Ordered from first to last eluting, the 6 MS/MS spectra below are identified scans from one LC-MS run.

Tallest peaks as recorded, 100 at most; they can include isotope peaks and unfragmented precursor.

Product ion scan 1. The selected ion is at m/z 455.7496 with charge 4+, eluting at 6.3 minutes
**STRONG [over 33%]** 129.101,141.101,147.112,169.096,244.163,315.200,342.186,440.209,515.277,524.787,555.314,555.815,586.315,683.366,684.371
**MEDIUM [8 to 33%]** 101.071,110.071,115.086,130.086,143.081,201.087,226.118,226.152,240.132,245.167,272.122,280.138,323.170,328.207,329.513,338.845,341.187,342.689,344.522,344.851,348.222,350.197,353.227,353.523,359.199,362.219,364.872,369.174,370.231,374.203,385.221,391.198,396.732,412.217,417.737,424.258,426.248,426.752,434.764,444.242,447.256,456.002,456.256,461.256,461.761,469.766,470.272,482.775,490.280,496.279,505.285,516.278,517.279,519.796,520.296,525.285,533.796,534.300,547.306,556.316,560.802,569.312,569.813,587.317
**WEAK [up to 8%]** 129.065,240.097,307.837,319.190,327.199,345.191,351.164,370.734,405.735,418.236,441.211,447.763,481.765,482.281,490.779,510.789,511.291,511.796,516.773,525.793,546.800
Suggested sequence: RGRKPQQQSAPAAEAPK
Match confidence: 99%
Monoisotopic mass: 1818.9813 Da
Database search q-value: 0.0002
Species: Streptomyces coelicolor
Annotated peaks: 101.071 (imm. Q), 129.101 (y1-H2O), 130.086 (y1-NH3), 147.112 (y1), 226.152 (y2-H2O), 240.132 (int APA), 244.163 (y2), 245.167 (y2+i), 272.122 (int AAE), 315.200 (y3), 342.186 (y7²⁺), 342.689 (y7²⁺+i), 362.219 (b6²⁺), 369.174 (int PAAE), 370.231 (b3), 412.217 (y9-H2O²⁺), 417.737 (b7-NH3²⁺), 418.236 (b7-NH3²⁺+i), 426.248 (b7²⁺), 426.752 (b7²⁺+i), 440.209 (int PAAEA), 441.211 (int PAAEA+i), 444.242 (y4), 481.765 (b8-NH3²⁺), 490.280 (b8²⁺), 490.779 (b8²⁺+i), 515.277 (y5), 516.278 (y5+i), 517.279 (y5+2i), 524.787 (b9-H2O²⁺), 525.285 (b9-H2O²⁺+i), 533.796 (b9²⁺), 534.300 (b9²⁺+i), 560.802 (b10-NH3²⁺), 569.312 (b10²⁺), 569.813 (b10²⁺+i), 586.315 (y6), 587.317 (y6+i), 683.366 (y7), 684.371 (y7+i)

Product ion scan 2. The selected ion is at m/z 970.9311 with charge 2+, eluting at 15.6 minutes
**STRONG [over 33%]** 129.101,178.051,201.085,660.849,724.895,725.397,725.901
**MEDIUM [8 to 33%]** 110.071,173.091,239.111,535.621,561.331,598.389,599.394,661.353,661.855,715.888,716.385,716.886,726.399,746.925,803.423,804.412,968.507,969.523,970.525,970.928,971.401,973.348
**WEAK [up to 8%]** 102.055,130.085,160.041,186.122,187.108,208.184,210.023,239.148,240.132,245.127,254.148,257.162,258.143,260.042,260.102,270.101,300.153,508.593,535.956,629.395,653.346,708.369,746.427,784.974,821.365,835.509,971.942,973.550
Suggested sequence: AEVC[Carbamidomethyl]SEC[Carbamidomethyl]HPFYTGKQK
Match confidence: 90%
Monoisotopic mass: 1939.8557 Da
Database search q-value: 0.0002
Species: Streptomyces coelicolor
Annotated peaks: 102.055 (imm. E), 110.071 (imm. H), 129.101 (y1-H2O), 130.085 (y1-NH3), 173.091 (a2), 201.085 (b2), 258.143 (y2-NH3), 300.153 (b3), 561.331 (y5), 821.365 (y13²⁺), 968.507 (y8), 970.928 (prec²⁺), 973.348 (b8)

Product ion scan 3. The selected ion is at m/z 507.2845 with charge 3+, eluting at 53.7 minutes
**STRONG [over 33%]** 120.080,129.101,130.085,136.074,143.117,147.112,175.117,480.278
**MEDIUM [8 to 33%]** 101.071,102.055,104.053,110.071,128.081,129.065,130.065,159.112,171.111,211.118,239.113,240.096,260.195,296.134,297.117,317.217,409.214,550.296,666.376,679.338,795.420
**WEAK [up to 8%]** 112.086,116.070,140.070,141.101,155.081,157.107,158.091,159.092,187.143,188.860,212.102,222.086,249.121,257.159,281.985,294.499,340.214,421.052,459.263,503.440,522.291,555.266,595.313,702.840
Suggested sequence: QQGLKGLESVYGLK
Match confidence: 90%
Monoisotopic mass: 1518.8406 Da
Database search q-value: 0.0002
Species: Streptomyces coelicolor
Annotated peaks: 101.071 (a1), 102.055 (imm. E), 129.101 (y1-H2O), 130.085 (y1-NH3), 136.074 (imm. Y), 147.112 (y1), 159.112 (y3²⁺), 239.113 (b2-H2O), 240.096 (b2-NH3), 260.195 (y2), 296.134 (b3-H2O), 297.117 (b3-NH3), 317.217 (y3), 409.214 (b4-H2O), 480.278 (y4), 595.313 (b6-NH3), 666.376 (y6), 795.420 (y7)

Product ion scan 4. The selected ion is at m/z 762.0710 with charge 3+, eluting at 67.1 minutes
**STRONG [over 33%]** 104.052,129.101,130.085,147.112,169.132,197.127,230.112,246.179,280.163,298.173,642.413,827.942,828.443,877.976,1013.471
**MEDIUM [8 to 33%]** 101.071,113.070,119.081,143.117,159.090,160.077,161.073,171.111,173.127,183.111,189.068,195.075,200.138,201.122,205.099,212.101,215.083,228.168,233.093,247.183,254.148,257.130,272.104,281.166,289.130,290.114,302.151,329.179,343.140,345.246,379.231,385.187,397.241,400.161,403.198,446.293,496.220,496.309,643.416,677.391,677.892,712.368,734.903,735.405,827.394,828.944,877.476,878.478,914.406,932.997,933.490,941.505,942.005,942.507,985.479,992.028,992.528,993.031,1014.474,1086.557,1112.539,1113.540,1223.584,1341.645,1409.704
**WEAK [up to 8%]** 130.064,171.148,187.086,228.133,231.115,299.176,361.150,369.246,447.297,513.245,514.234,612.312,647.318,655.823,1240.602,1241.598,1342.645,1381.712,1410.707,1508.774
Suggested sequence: LGMTQVWDENNRVVPVTVVK
Match confidence: 99%
Monoisotopic mass: 2283.2045 Da
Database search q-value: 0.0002
Species: Streptomyces coelicolor
Annotated peaks: 101.071 (imm. Q), 104.052 (imm. M), 129.101 (y1-H2O), 130.085 (y1-NH3), 143.117 (a2), 147.112 (y1), 159.090 (imm. W), 171.111 (b2), 173.127 (y3²⁺), 228.168 (y2-H2O), 246.179 (y2), 247.183 (y2+i), 272.104 (int GMT-H2O), 280.163 (int PVT-H2O), 281.166 (int PVT-H2O+i), 290.114 (int GMT), 298.173 (int PVT), 299.176 (int PVT+i), 302.151 (b3), 329.179 (int TQV), 343.140 (int MTQ-H2O), 345.246 (y3), 361.150 (int MTQ), 385.187 (b4-H2O), 397.241 (int VPVT), 403.198 (b4), 446.293 (y4), 447.297 (y4+i), 496.309 (int PVTVV), 513.245 (b5-H2O), 514.234 (int ENNR), 612.312 (b6-H2O), 642.413 (y6), 643.416 (y6+i), 677.391 (y12²⁺), 677.892 (y12²⁺+i), 734.903 (y13²⁺), 735.405 (y13²⁺+i), 827.942 (y14²⁺), 828.443 (y14²⁺+i), 828.944 (y14²⁺+2i), 877.476 (y15²⁺), 877.976 (y15²⁺+i), 878.478 (y15²⁺+2i), 914.406 (b8-NH3), 932.997 (y16-NH3²⁺), 933.490 (y16-NH3²⁺+i), 941.505 (y16²⁺), 942.005 (y16²⁺+i), 942.507 (y16²⁺+2i), 992.028 (y17²⁺), 992.528 (y17²⁺+i), 993.031 (y17²⁺+2i)

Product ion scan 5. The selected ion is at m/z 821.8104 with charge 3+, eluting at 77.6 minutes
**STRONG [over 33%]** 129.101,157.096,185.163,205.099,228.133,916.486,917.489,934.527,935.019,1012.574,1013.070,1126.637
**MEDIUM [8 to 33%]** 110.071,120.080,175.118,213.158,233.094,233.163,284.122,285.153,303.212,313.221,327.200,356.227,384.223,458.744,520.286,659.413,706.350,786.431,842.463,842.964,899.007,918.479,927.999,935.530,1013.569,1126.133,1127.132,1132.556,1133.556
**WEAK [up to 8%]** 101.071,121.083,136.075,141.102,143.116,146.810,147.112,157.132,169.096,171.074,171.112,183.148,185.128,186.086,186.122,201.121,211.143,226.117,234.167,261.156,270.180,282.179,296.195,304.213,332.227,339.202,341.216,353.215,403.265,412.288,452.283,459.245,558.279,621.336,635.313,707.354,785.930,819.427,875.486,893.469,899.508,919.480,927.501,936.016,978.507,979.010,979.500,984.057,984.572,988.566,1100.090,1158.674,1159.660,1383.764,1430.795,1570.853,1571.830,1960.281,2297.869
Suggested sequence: VLGGLGVAIISTSHGLLTDKQAGKK
Match confidence: 99%
Monoisotopic mass: 2462.4221 Da
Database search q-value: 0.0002
Species: Streptomyces coelicolor
Annotated peaks: 101.071 (imm. Q), 110.071 (imm. H), 129.101 (y1-H2O), 147.112 (y1), 185.163 (a2), 213.158 (b2), 228.133 (int LGG), 270.180 (b3), 285.153 (int GGLG), 327.200 (b4), 332.227 (y3), 341.216 (int LGGL), 403.265 (y4), 659.413 (y6), 785.930 (y15²⁺), 786.431 (y15²⁺+i), 842.463 (y16²⁺), 842.964 (y16²⁺+i), 875.486 (y8), 899.007 (y17²⁺), 899.508 (y17²⁺+i), 934.527 (y18²⁺), 984.057 (y19²⁺), 988.566 (y9), 1012.574 (y20²⁺), 1013.070 (y20²⁺+i), 1013.569 (y20²⁺+2i), 1126.133 (y23²⁺), 1126.637 (y23²⁺+i), 1127.132 (y23²⁺+2i), 1158.674 (y11), 1570.853 (y15)

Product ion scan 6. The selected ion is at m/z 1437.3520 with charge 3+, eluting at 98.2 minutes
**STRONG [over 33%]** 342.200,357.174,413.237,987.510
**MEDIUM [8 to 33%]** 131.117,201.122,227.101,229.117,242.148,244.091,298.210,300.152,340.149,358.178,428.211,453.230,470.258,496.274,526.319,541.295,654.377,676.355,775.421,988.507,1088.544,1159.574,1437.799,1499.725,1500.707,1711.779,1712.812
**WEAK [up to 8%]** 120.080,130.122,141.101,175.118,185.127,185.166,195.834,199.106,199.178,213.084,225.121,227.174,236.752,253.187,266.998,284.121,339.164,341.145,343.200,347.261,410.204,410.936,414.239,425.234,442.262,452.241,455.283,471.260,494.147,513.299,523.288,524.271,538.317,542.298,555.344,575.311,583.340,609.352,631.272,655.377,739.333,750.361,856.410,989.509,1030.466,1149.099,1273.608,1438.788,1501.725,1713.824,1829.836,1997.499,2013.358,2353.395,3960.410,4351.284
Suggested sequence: LQDLLAPEGAFEPEVHSGFEFWVPDPENATPDVTASLER
Match confidence: 90%
Monoisotopic mass: 4309.0491 Da
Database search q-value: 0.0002
Species: Streptomyces coelicolor
Annotated peaks: 120.080 (imm. F), 175.118 (y1), 185.127 (int LA), 199.106 (int TP), 199.178 (int LL-CO), 201.122 (int VT), 213.084 (int PD), 225.121 (b2-NH3), 227.101 (int PE), 227.174 (int LL), 229.117 (int DL), 242.148 (b2), 244.091 (int QD), 284.121 (int PEG), 298.210 (int LLA), 339.164 (b3-H2O), 340.149 (b3-NH3), 341.145 (int PEN), 342.200 (int DLL), 343.200 (int DLL+i), 357.174 (b3), 358.178 (b3+i), 413.237 (int DLLA), 414.239 (int DLLA+i), 442.262 (a4), 452.241 (b4-H2O), 453.230 (b4-NH3), 470.258 (b4), 471.260 (b4+i), 555.344 (a5), 575.311 (y5), 583.340 (b5), 654.377 (b6), 655.377 (b6+i), 676.355 (y6), 750.361 (y14²⁺), 775.421 (y7), 856.410 (y16²⁺), 987.510 (y9), 988.507 (y9+i), 989.509 (y9+2i), 1088.544 (y10), 1159.574 (y11), 1273.608 (y12), 1499.725 (y14), 1711.779 (y16)

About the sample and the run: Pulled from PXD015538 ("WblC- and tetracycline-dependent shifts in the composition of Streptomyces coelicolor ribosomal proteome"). Material from Streptomyces coelicolor A3(2) was analysed. Conditions of this sample: strain: A3(2); material: 70S ribosome fraction; genotype: wild type; treatment: untreated. The peptides result from digestion with trypsin. The measurements used Q Exactive as the mass spectrometer and HCD for fragmentation.